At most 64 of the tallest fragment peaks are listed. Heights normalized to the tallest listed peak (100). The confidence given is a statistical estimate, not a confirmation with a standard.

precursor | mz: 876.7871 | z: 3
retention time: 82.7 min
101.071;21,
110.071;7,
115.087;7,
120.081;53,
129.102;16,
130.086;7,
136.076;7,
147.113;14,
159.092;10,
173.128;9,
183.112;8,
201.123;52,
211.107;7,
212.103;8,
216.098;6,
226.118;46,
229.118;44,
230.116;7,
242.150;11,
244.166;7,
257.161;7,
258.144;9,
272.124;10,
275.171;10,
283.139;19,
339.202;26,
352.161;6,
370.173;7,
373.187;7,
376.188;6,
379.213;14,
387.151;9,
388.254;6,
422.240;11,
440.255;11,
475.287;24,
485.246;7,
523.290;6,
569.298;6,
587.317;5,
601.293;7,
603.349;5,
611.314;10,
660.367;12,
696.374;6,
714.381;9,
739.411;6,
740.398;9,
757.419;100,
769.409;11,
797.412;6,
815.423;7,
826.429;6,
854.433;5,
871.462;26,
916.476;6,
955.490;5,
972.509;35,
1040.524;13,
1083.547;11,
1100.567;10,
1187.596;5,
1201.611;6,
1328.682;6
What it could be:
1) EVFPQLTTLDGVDLQTNPGQSLQK, probability 0.99
Modifications: none
Calculated mass: 2627.3443 Da
Mass error: -1.8 ppm
Explained intensity: 83%
Bond coverage: 18 of 23
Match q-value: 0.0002
Protein's organism: Drosophila melanogaster
Precursor neutral mass: 2627.339 Da
Order taken from the database: E1-V2, P4-Q5, L9-G11, D13-L14
Identified fragments: imm(Q) = 101.071 | imm(F) = 120.081 | y(1)-H2O = 129.102 | y(1)-NH3 = 130.086 | y(1) = 147.113 | a(2) = 201.123 | b(2)-H2O = 211.107 | internal NP = 212.103 | internal TN = 216.098 | internal PQ = 226.118 | b(2) = 229.118 | internal QL = 242.150 | y(2)-H2O = 257.161 | y(2)-NH3 = 258.144 | internal DGV = 272.124 | y(2) = 275.171 | internal PGQ = 283.139 | internal PQL = 339.202 | internal TNPG = 370.173 | internal FPQ = 373.187 | b(3) = 376.188 | y(7)++ = 379.213 | internal DGVD = 387.151 | y(3) = 388.254 | y(4) = 475.287 | b(5) = 601.293 | y(5) = 603.349 | internal PGQSLQ = 611.314 | y(6) = 660.367 | b(6)-H2O = 696.374 | b(6) = 714.381 | y(7)-H2O = 739.411 | y(7)-NH3 = 740.398 | y(7) = 757.419 | b(7)-H2O = 797.412 | b(7) = 815.423 | y(8)-NH3 = 854.433 | y(8) = 871.462 | b(8) = 916.476 | y(9)-NH3 = 955.490 | y(9) = 972.509 | y(10)-NH3 = 1083.547 | y(10) = 1100.567 | b(11) = 1201.611 | y(12) = 1328.682

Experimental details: The biological material was derived from Drosophila melanogaster. Proteolysis: trypsin. The peptide ions were fragmented by HCD; the mass spectrometer was Q Exactive.